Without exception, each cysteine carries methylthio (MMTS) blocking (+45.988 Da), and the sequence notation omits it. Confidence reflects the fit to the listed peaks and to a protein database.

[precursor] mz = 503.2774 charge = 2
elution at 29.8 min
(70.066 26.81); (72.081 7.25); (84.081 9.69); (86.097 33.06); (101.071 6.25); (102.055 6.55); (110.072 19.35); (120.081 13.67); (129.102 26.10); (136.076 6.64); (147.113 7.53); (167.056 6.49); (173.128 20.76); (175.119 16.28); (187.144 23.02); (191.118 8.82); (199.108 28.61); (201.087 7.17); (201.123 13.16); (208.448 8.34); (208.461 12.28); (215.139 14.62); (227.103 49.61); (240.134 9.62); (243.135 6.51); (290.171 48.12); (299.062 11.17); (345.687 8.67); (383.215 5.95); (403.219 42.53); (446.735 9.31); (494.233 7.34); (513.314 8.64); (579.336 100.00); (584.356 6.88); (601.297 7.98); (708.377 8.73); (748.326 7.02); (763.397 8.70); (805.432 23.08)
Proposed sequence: LSPEPVAHR (confidence 99%)
Mods: none
Calculated monoisotopic mass: 1004.5403 Da
Mass error: -0.1 ppm
Explained intensity: 68%
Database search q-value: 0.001
Protein match: Smad nuclear-interacting protein 1 (Snip1, Q8BIZ6)
Protein's organism: Mus musculus
Neutral mass: 1004.540 Da
Stretches of unproven order: P5-V6, A7-H8
Fragment annotation: 579.336 y5, 227.103 internal-PE, 290.171 y5^2, 403.219 y7^2, 86.097 imm L/I, 199.108 internal-PE-CO, 70.066 imm P, 805.432 y7, 173.128 a2, 110.072 imm H, 175.119 y1, 201.123 b2, 446.735 y8^2, 708.377 y6, 345.687 y6-H2O^2, 72.081 imm V, 102.055 imm E, 383.215 y3

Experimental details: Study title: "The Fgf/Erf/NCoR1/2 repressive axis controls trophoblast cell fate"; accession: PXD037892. The sample material stems from Mus musculus. The sample: strain: TSGFP trophoblast stem cell line; material: trophoblast stem cells; genotype: Tbl1x-3xFlag overexpression; treatment: PD0325901; dose: 3 µM; extract: anti-FLAG co-immunoprecipitation of nuclear extract, on-bead digest; method: Q Exactive HF. Protease for the digest: trypsin. Fragmentation | HCD.